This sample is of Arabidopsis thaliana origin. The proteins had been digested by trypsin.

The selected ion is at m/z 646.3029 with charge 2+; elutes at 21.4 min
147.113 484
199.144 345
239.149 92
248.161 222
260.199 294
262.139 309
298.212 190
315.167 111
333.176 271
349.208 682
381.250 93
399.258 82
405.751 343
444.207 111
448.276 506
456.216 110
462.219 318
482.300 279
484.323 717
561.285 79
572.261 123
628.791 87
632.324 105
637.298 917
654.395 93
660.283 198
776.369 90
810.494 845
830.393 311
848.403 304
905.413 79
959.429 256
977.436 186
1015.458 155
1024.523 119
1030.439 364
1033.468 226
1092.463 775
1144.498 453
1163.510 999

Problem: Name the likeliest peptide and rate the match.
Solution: KADETDAVEADK (firm)

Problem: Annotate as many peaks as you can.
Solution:
1163.510 → y11
637.298 → p-18^2
1092.463 → y10
147.113 → y1
462.219 → y4
830.393 → b8
262.139 → y2
848.403 → y8
333.176 → y3
959.429 → b9
660.283 → b6
977.436 → y9
444.207 → b4
315.167 → b3
632.324 → y6
561.285 → y5

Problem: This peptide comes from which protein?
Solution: At2g44200/F6E13.34 (At2g44200, O64855), residues 430 to 441 (other genes whose proteins hold it: 3).

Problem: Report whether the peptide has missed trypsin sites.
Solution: Uncut after K1; total 1.

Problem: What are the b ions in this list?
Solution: b3, b4, b6, b8 and b9.

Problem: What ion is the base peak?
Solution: For m/z 1163.510, the assignment is y11: the last 11 residues (ADETDAVEADK), charge 1+.